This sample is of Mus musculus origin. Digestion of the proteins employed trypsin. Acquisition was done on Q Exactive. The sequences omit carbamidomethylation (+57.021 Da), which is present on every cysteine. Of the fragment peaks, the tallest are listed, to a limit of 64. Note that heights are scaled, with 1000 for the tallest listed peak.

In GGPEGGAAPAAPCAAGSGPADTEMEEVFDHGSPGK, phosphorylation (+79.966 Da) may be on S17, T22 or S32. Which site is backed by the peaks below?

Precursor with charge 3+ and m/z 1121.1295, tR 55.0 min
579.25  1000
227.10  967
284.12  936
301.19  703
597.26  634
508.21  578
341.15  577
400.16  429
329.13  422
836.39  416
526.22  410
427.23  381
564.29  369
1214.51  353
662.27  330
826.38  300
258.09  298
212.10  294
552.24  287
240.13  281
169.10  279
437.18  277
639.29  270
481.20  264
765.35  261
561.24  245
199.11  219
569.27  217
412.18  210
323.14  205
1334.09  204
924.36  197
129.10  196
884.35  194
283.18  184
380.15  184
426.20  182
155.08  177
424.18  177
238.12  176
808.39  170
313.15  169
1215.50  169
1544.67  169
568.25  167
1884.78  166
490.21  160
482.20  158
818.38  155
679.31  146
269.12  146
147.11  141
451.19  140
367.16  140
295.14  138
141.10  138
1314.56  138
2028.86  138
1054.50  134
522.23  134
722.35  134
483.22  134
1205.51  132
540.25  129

The peptide is GGPEGGAAPAAPCAAGSGPADTEMEEVFDHGS(ph)PGK; the site is S32. For y6 at 662.27 and y8 at 924.36, S32 gives a match and placement on T22 gives none. y6 at 662.27 and y8 at 924.36 can be matched with the modification on S32, but not with it on S17.

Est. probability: 99%
Marked peaks: 129.10 = y1-H2O; 141.10 = int AP-CO; 147.11 = y1; 155.08 = int GP; 169.10 = int AP; 199.11 = int PE-CO; 212.10 = b3; 227.10 = int PE; 240.13 = int AAP; 258.09 = int PC; 283.18 = y3-H2O; 284.12 = int GPE; 301.19 = y3; 313.15 = a4; 323.14 = b4-H2O; 329.13 = int APC; 341.15 = b4; 380.15 = b5-H2O; 400.16 = int AAPC; 412.18 = int PEGGA; 427.23 = y5-H3PO4; 437.18 = b6-H2O; 483.22 = int PEGGAA; 508.21 = b7-H2O; 526.22 = b7; 564.29 = y6-H3PO4; 568.25 = int PAAPCA; 569.27 = a8; 579.25 = b8-H2O; 597.26 = b8; 662.27 = y6; 679.31 = y7-H3PO4; 765.35 = b10; 818.38 = b11-H2O; 826.38 = y8-H3PO4; 836.39 = b11; 924.36 = y8; 1054.50 = y10-H3PO4; 1214.51 = y24-H3PO4++; 1544.67 = y14-H3PO4; 2028.86 = y20-H3PO4